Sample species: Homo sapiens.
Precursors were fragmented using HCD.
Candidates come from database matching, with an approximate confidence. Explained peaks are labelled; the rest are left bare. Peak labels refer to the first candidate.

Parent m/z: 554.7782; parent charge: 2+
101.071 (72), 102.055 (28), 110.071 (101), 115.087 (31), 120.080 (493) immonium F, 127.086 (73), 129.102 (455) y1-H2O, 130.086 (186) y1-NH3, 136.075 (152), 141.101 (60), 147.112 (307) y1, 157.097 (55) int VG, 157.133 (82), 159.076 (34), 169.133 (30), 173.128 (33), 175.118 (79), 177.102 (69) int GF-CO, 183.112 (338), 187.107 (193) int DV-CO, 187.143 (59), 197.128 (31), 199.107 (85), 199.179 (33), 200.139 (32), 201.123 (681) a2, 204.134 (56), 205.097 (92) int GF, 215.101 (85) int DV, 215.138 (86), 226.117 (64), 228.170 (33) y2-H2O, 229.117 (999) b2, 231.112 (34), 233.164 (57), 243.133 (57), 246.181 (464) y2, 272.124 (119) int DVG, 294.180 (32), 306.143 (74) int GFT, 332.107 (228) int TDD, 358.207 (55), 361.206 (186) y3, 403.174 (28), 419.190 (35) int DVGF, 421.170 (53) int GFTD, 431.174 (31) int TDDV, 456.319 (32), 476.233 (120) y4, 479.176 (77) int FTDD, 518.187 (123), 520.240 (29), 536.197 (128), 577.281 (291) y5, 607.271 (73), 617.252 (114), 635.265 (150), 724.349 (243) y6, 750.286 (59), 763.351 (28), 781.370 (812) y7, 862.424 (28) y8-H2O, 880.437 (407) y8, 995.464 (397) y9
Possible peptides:
  IDVGFTDDVK: secure, 99%
Mods: none
Chemical formula: C49H77N11O18
Matched intensity: 74%
Protein: IST1 homolog (IST1, P53990)
Location: 196-205
Species: Homo sapiens
Precursor neutral mass: 1107.542 Da